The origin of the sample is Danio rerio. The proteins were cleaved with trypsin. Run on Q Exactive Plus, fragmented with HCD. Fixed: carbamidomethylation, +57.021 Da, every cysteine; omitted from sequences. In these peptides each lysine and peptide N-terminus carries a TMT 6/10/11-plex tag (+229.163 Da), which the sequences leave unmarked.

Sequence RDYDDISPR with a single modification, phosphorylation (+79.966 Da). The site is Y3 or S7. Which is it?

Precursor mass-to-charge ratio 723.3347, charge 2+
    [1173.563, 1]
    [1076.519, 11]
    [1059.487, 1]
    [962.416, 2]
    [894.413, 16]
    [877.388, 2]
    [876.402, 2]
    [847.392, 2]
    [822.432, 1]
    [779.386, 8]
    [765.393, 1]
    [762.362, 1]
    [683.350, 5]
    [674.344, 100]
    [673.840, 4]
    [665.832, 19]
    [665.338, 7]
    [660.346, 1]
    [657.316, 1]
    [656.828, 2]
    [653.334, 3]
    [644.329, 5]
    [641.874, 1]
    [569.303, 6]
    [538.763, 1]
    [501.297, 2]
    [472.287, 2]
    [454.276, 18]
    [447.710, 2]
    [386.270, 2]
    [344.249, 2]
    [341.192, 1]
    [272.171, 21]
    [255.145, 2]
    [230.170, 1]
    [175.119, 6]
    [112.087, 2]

b5++ at 447.710, b4 at 779.386 and b5 at 894.413: consistent with S7, not with Y3. site: S7 | peptide: RDYDDIS[+79.9663]PR.

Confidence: 99%
What each peak is: 674.344 is precursor-H3PO4++ | 272.171 is y2 | 454.276 is y4-H3PO4 | 894.413 is b5 | 1076.519 is b7-H3PO4 | 779.386 is b4 | 569.303 is y5-H3PO4 | 175.119 is y1 | 386.270 is b1 | 501.297 is b2 | 962.416 is y8-H3PO4 | 877.388 is b5-NH3 | 847.392 is y7-H3PO4 | 876.402 is b5-H2O | 112.087 is imm(R-NH3) | 255.145 is y2-NH3 | 447.710 is b5++ | 1173.563 is b8-H3PO4 | 538.763 is b7-H3PO4++ | 230.170 is intact tag | 341.192 is y3-H3PO4 | 762.362 is b4-NH3